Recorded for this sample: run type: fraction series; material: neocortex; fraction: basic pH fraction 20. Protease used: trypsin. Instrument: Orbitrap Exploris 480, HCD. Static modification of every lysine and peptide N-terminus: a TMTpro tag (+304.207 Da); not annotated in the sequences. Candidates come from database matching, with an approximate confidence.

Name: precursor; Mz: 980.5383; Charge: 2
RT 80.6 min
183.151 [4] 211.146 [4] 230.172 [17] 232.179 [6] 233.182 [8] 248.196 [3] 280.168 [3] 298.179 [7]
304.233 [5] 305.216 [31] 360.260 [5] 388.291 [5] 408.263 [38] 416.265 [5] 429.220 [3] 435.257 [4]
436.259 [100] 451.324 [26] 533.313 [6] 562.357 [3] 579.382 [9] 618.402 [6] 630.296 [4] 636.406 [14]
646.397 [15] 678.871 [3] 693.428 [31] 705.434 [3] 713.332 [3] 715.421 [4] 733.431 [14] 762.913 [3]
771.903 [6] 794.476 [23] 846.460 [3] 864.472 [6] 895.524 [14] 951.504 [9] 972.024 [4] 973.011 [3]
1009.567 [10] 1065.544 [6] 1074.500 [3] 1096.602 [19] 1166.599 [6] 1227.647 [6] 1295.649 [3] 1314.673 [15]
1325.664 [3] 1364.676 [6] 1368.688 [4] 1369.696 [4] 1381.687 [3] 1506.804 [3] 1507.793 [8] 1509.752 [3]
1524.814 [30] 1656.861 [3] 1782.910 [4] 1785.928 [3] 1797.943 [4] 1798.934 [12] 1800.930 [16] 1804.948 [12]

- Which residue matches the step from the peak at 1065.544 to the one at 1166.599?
  The match is threonine (T): gap 101.055, residue mass 101.048.

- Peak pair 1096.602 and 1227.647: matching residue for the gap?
  A difference of 131.045 is observed; it matches methionine (M), residue mass 131.040.

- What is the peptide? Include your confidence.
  {"MPLSMSNTTGGQK": 0.99}

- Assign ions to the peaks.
  183.151 (internal-PL-CO), 211.146 (internal-PL), 280.168 (internal-PLS-H2O), 298.179 (internal-PLS), 305.216 (intact tag), 408.263 (a1), 429.220 (internal-PLSM), 436.259 (b1), 451.324 (y1), 533.313 (b2), 562.357 (y2-NH3), 579.382 (y2), 618.402 (a3), 630.296 (internal-PLSMSN), 636.406 (y3), 646.397 (b3), 693.428 (y4), 705.434 (a4), 715.421 (b4-H2O), 733.431 (b4), 762.913 (y12 2+), 794.476 (y5), 846.460 (b5-H2O), 864.472 (b5), 895.524 (y6), 951.504 (b6), 972.024 (parent-NH3 2+), 1009.567 (y7), 1065.544 (b7), 1096.602 (y8), 1166.599 (b8), 1227.647 (y9), 1314.673 (y10), 1381.687 (b11), 1506.804 (y12-H2O), 1507.793 (y12-NH3), 1509.752 (b12), 1524.814 (y12)